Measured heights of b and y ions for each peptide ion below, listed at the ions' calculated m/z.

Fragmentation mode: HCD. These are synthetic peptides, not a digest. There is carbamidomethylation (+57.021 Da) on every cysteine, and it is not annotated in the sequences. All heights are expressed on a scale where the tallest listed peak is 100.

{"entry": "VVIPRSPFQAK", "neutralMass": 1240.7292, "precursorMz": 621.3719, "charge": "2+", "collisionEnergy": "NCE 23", "peak_mz": [147.113,199.144,218.150,312.228,465.761,512.801,522.303,548.319,571.838,896.535,930.516,1024.594,1043.600,1095.631], "intensity": [25,69,28,18,58,6,76,15,16,16,100,38,26,36], "ion": ["y1","b2","y2","b3","y8(2+)","b9(2+)","y9(2+)","b10(2+)","y10(2+)","b8","y8","b9","y9","b10"]}

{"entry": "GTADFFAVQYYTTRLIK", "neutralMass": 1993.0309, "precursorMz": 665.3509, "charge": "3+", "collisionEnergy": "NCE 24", "peak_mz": [147.113,159.076,230.114,260.197,345.140,492.209,529.306,593.335,639.277,642.869,678.388,731.477,751.922,825.456,882.970,894.541,918.488,1057.604,1185.663], "intensity": [3,23,1,1,8,7,2,3,1,12,36,1,63,48,67,2,100,2,1], "ion": ["y1","b2","b3","y2","b4","b5","y8(2+)","y9(2+)","b6","y10(2+)","y11(2+)","y6","y12(2+)","y13(2+)","y14(2+)","y7","y15(2+)","y8","y9"]}

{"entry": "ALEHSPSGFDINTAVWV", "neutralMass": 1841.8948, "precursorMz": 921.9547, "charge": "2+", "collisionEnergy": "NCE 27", "peak_mz": [304.166,521.235,538.262,685.323,720.841,770.376,863.415,926.437,1041.464,1154.548,1268.591,1440.675,1539.744], "intensity": [90,14,15,43,10,12,17,16,28,27,13,29,100], "ion": ["y2","b10(2+)","b5","b13(2+)","b14(2+)","b15(2+)","b16(2+)","b9","b10","b11","b12","b14","b15"]}

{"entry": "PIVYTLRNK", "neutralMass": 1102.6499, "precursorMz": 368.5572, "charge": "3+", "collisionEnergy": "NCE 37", "peak_mz": [147.113,211.144,261.156,310.213,397.730,530.341,631.389,794.452,893.520], "intensity": [19,63,12,21,15,35,100,93,25], "ion": ["y1","b2","y2","b3","y6(2+)","y4","y5","y6","y7"]}

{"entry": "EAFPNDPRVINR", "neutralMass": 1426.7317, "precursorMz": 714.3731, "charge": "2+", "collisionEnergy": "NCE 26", "peak_mz": [175.119,201.087,348.155,377.738,540.799,614.333,649.852,674.278,754.468,1253.627], "intensity": [3,2,1,100,5,2,10,24,49,2], "ion": ["y1","b2","b3","y6(2+)","y9(2+)","y10(2+)","y11(2+)","b6","y6","b11"]}

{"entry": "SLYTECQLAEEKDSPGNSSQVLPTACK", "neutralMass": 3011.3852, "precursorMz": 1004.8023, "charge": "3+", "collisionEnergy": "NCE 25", "peak_mz": [147.113,201.123,288.644,307.143,364.187,378.181,458.750,465.234,479.228,576.281,594.277,679.840,689.365,723.356,754.308,788.433,827.867,844.917,876.393,882.366,909.439,916.492,961.925,973.960,995.450,1003.524,1009.478,1048.958,1066.020,1090.556,1112.987,1130.050,1162.521,1195.530,1204.599,1210.065,1219.063,1261.620,1267.589,1274.586,1318.113,1324.573,1325.110,1358.673,1406.642,1445.705,1560.732,1567.694,1654.726], "intensity": [2,26,1,12,16,7,1,10,4,100,5,34,29,3,3,14,2,8,1,4,9,6,1,11,7,10,20,1,8,8,2,4,1,2,2,10,2,3,1,6,1,2,9,10,4,4,2,2,5], "ion": ["y1","b2","y5(2+)","y2","b3","y3","y8(2+)","b4","y4","y5","b5","y13(2+)","y6","y14(2+)","b6","y7","b14(2+)","y16(2+)","b15(2+)","b7","y17(2+)","y8","b17(2+)","y18(2+)","b8","y9","y19(2+)","b19(2+)","y20(2+)","y10","b20(2+)","y21(2+)","b21(2+)","b10","y11","y22(2+)","b22(2+)","y12","b23(2+)","y23(2+)","b24(2+)","b11","y24(2+)","y13","y25(2+)","y14","y15","b13","b14"]}

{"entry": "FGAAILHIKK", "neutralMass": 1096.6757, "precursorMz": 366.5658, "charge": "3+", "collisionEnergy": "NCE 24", "peak_mz": [147.113,205.097,263.179,275.208,276.134,319.721,347.171,355.703,376.263,388.292,411.782,447.300,460.255,475.811,525.351,573.340,638.435,710.398,751.519,822.556,893.593], "intensity": [16,23,3,9,4,5,3,1,15,9,34,33,2,100,18,1,24,1,9,7,1], "ion": ["y1","b2","y4(2+)","y2","b3","y5(2+)","b4","b7(2+)","y6(2+)","y3","y7(2+)","y8(2+)","b5","y9(2+)","y4","b6","y5","b7","y6","y7","y8"]}

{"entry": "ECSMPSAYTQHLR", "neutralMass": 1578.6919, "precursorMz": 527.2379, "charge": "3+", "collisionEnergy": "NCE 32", "peak_mz": [175.119,213.135,288.203,290.081,327.688,377.113,409.219,425.262,444.738,488.254,536.780,553.320,602.301,645.817,654.368,817.432,888.469,975.501,1072.553], "intensity": [20,1,11,5,2,6,5,12,8,12,100,12,4,3,25,18,20,22,13], "ion": ["y1","y3(2+)","y2","b2","y5(2+)","b3","y6(2+)","y3","y7(2+)","y8(2+)","y9(2+)","y4","y10(2+)","y11(2+)","y5","y6","y7","y8","y9"]}

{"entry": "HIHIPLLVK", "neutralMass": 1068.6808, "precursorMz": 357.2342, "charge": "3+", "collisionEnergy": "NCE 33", "peak_mz": [147.113,194.608,246.181,251.150,285.205,299.677,356.219,359.265,388.209,472.349,501.293,569.402,711.430], "intensity": [98,18,50,100,27,15,7,37,40,30,25,41,10], "ion": ["y1","b3(2+)","y2","b2","y5(2+)","b5(2+)","b6(2+)","y3","b3","y4","b4","y5","b6"]}

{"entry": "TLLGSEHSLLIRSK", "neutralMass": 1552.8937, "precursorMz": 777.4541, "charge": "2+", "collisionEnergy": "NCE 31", "peak_mz": [147.113,215.139,234.145,328.223,385.245,390.246,472.277,477.298,503.330,541.819,585.336,601.319,613.846,616.414,660.885,670.388,704.401,726.930,729.498,738.378,816.530,938.494,953.589,1051.578,1082.632,1164.662,1169.664,1226.685,1320.763,1339.769], "intensity": [2,57,4,7,3,20,2,11,15,5,11,3,50,17,8,100,6,12,14,10,39,6,34,8,14,5,13,46,2,23], "ion": ["y1","b2","y2","b3","b4","y3","b5","y8(2+)","y4","y9(2+)","y10(2+)","b6","y11(2+)","y5","b12(2+)","y12(2+)","b13(2+)","y13(2+)","y6","b7","y7","b9","y8","b10","y9","b11","y10","y11","b12","y12"]}

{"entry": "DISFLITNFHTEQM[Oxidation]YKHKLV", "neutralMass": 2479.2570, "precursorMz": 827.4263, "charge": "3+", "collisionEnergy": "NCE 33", "peak_mz": [118.086,229.118,231.170,316.150,359.265,463.219,496.324,576.303,896.446,952.988,1009.530,1126.580], "intensity": [13,100,20,44,26,20,28,16,35,35,38,14], "ion": ["y1","b2","y2","b3","y3","b4","y4","b5","y14(2+)","y15(2+)","y16(2+)","y18(2+)"]}

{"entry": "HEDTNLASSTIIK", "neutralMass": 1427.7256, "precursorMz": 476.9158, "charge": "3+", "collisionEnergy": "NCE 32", "peak_mz": [147.113,187.144,260.197,267.109,299.117,324.700,355.659,373.281,382.136,474.329,483.183,561.361,597.226,648.393,710.310,719.430,781.348,832.514], "intensity": [18,2,17,13,3,1,3,5,9,6,14,15,100,63,32,32,2,2], "ion": ["y1","y3(2+)","y2","b2","b5(2+)","y6(2+)","b6(2+)","y3","b3","y4","b4","y5","b5","y6","b6","y7","b7","y8"]}